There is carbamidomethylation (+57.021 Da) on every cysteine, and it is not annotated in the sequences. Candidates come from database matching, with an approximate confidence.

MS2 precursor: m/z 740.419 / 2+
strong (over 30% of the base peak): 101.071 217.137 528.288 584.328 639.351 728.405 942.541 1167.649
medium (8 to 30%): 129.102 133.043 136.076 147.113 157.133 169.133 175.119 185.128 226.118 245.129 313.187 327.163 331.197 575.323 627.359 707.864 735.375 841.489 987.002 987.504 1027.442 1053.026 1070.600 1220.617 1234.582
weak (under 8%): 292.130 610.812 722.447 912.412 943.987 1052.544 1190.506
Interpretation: LAQPQTITVPAGQR (confidence 99%)
Mods: none; Backbone bonds with an ion: 9 of 13
Fragment matches: 1167.649 -> y11, 584.328 -> y11++, 728.405 -> y7, 528.288 -> y5, 101.071 -> immonium Q, 942.541 -> y9, 639.351 -> b6, 841.489 -> y8, 226.118 -> int QP, 313.187 -> b3, 575.323 -> y11-H2O++, 185.128 -> b2, 627.359 -> y6, 175.119 -> y1, 157.133 -> a2, 1070.600 -> y10
Further peaks fit a co-eluting peptide: AGYYDGMETYPSK [z=2] - 147.113 -> y1, 292.130 -> b3, 331.197 -> y3, 912.412 -> y8, 1027.442 -> y9, 1190.506 -> y10

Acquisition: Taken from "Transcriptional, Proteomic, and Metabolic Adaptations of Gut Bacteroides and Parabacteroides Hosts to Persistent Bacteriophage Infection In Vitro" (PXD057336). The proteins were cleaved with trypsin. MS/MS on Orbitrap Exploris 480, fragmentation by HCD.